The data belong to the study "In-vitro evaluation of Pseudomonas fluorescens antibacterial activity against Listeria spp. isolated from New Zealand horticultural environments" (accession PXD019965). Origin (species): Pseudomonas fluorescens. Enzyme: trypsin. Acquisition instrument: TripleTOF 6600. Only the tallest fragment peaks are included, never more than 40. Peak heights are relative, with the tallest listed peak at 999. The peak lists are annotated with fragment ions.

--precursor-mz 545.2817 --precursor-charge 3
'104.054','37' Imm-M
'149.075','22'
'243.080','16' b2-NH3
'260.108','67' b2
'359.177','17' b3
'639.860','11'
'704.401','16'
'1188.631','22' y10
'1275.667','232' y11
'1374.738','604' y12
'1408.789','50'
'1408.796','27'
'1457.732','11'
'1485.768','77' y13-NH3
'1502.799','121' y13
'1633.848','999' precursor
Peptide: MQVSVENTTALERR 45%; or MQVSVENTTAIERR 45%
These differ only by I and L, which have the same mass.
Measured neutral mass: 1632.823 Da